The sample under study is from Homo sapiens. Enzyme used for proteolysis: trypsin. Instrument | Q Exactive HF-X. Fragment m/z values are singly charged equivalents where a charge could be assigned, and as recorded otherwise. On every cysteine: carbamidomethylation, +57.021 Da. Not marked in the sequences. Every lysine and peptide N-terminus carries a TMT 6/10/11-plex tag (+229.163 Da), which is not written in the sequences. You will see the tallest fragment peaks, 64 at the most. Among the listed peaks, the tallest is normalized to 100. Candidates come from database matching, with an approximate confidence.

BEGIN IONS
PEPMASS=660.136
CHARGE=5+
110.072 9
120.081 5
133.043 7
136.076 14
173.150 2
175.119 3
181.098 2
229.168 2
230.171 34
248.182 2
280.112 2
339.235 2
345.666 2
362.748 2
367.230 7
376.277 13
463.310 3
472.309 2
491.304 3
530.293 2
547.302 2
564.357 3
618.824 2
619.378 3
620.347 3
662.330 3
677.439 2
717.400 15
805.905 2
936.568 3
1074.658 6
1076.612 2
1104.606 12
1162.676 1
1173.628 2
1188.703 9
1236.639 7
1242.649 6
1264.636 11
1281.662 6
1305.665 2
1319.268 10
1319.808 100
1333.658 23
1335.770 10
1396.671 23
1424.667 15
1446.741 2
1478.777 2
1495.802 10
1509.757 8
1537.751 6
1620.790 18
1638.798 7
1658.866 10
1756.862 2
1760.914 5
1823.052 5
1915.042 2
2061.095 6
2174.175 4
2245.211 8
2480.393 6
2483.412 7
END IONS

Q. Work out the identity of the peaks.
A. y1 +K 376.28; y2 +D 491.30; y3 +E 620.35; y4 +P 717.40; y5 +K 1074.66; y6 +N 1188.70; y7 +F 1335.77; y8 +C 1495.80; y9 +Y 1658.87; b1 +H 367.23; b2 +Y 530.29; b3++ +C 345.67; b5 +GK 1104.61; b6 +C 1264.64; b7 +C 1424.67; b8 +L 1537.75; b9 +T 1638.80; y8-NH3 1478.78; b9-H2O 1620.79; a1 339.24; a3 662.33; a5 1076.61; a6 1236.64; a7 1396.67; a8 1509.76; FNK internal 619.38; immonium H 110.07; immonium F 120.08; immonium C(cam) 133.04; immonium Y 136.08; cleaved tag 230.17

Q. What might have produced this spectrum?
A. HYCGKCCLTYCFNKPEDK (confidence 99%)

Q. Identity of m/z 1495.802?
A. The ion y8 gives the peak at m/z 1495.802; it corresponds to the last 8 residues (CFNKPEDK), charge 1+.

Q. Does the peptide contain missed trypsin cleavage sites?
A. Missed sites: 1, after K5.